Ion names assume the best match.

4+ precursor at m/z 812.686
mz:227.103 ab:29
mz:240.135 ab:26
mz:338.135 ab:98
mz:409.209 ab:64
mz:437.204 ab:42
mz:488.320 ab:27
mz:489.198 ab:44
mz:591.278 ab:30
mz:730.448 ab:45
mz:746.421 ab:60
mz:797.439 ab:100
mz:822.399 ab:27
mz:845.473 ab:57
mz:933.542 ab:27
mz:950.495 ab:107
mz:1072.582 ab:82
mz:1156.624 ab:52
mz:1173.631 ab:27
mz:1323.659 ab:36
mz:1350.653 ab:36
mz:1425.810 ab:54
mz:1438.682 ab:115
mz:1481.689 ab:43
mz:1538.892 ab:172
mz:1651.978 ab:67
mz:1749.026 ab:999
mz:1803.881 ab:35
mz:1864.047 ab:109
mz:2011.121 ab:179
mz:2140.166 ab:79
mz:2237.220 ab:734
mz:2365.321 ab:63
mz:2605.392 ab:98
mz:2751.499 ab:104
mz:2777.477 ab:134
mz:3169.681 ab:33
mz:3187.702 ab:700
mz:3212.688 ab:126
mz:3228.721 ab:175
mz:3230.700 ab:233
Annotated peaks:
y4 488.32
y6 730.45
y7 845.47
y10 1156.62
y12 1425.81
y13 1538.89
y14 1651.98
y15 1749.03
y16 1864.05
y17 2011.12
y18 2140.17
y19 2237.22
y23-NH3 2777.48
b3-NH3 338.14
b4-NH3 437.20
b7-H2O 822.40
b12-H2O 1481.69
internal PE 227.10
internal PEFD 489.20
Possible sequences:
- QPEVKEEK[+43.0058]PEFDPILLRPVDDLELTVR: 40%
- QPEVK[+43.0058]EEKPEFDPILLRPVDDLELTVR: 40%
The peaks do not settle the modification site.
Observed mass: 3246.715 Da

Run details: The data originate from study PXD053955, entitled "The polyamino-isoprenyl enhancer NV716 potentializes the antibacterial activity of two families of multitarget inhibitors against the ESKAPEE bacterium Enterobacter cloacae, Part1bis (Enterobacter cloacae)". The sample under study is from Enterobacter cloacae. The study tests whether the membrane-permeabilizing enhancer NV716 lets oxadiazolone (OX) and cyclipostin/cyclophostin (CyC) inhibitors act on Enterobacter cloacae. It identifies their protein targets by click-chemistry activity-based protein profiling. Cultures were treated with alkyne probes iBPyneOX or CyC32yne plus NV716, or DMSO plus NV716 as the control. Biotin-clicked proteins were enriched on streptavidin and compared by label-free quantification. Recorded for this sample: strain: ATCC 23355; material: cell lysate; extract: streptavidin enrichment of click-labelled proteins. The protein sample was treated with trypsin for digestion. Recorded on Q Exactive Plus. Peaks come from MaxQuant's processed lists, in which most multiply charged fragments are given as 1+.